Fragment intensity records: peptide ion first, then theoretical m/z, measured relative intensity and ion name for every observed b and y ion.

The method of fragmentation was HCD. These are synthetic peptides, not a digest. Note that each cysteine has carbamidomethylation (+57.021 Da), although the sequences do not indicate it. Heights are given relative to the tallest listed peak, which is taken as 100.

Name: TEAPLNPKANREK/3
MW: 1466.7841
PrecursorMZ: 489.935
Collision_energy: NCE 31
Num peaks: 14
231.098 41 b2
302.135 5 b3
421.746 6 y7++
478.767 9 y8++
535.309 4 y9++
546.299 3 y4
583.836 61 y10++
617.337 5 y5
619.354 100 y11++
683.875 14 y12++
745.432 1 y6
842.484 17 y7
956.527 4 y8
1069.611 2 y9

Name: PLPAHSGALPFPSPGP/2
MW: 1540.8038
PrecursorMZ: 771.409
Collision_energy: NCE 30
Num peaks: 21
116.071 9 y1
173.092 14 y2
211.144 4 b2
270.145 100 y3
357.177 5 y4
422.737 1 b9++
454.230 21 y5
471.264 3 b10++
516.293 5 b5
544.798 2 b11++
601.298 2 y6
603.325 3 b6
698.351 10 y7
731.383 9 b8
811.435 2 y8
844.468 32 b9
941.520 3 b10
1088.589 28 b11
1185.641 1 b12
1272.674 18 b13
1331.674 3 y14

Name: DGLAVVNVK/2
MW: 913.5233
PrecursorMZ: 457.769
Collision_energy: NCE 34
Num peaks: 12
147.113 13 y1
173.056 15 b2
246.181 17 y2
286.140 42 b3
315.203 2 y6++
357.177 13 b4
360.224 36 y3
456.245 1 b5
459.293 53 y4
558.361 53 y5
629.398 100 y6
742.482 4 y7

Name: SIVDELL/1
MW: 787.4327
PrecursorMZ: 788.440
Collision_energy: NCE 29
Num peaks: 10
132.102 13 y1
201.123 39 b2
245.186 24 y2
300.192 18 b3
374.229 6 y3
415.219 28 b4
489.255 11 y4
544.261 100 b5
588.324 19 y5
657.345 74 b6

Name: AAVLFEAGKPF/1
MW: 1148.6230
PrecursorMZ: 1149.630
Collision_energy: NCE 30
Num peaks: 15
143.081 4 b2
242.150 100 b3
263.139 62 y2
355.234 76 b4
391.234 25 y3
448.255 25 y4
502.302 46 b5
519.293 21 y5
631.345 57 b6
648.335 9 y6
702.382 24 b7
759.404 20 b8
795.404 9 y7
887.499 34 b9
908.488 4 y8

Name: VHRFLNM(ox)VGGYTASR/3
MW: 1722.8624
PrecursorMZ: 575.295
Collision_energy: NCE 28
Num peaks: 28
175.119 3 y1
237.135 9 b2
262.151 2 y2
299.153 1 y5++
327.198 2 b5++
333.188 4 y3
384.219 24 b6++
393.236 4 b3
405.709 1 y8++
434.236 15 y4
457.737 100 b7++
479.227 2 y9++
507.271 22 b8++
535.782 12 b9++
540.304 2 b4
564.293 5 b10++
597.299 8 y5
645.824 2 b11++
653.388 6 b5
654.321 24 y6
711.342 100 y7
744.375 20 y13++
767.431 9 b6
810.410 18 y8
812.904 5 y14++
914.466 7 b7
957.446 2 y9
1013.535 1 b8